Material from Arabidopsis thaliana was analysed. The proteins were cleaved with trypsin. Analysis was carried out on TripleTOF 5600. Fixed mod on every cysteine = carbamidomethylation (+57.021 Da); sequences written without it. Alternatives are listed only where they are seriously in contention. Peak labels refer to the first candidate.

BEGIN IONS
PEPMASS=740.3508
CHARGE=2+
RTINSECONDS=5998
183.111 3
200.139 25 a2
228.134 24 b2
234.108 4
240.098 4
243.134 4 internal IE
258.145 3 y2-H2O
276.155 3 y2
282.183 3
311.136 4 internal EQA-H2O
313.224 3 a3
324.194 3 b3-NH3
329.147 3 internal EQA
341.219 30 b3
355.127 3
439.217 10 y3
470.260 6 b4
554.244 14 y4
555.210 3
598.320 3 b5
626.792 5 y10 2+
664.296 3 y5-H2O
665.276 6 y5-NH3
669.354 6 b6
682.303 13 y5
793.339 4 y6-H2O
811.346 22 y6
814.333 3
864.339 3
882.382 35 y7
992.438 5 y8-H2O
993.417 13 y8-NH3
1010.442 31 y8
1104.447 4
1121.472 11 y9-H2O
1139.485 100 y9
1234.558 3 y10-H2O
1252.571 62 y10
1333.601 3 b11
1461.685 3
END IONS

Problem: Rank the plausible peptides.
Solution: NLIEQAEQDYEK
Assignment confidence: almost certain, 99%

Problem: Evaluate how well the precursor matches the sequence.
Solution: Calc. m/z 740.3517, error -1.3 ppm.

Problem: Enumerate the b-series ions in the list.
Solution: b2, b3, b4, b5, b6 and b11.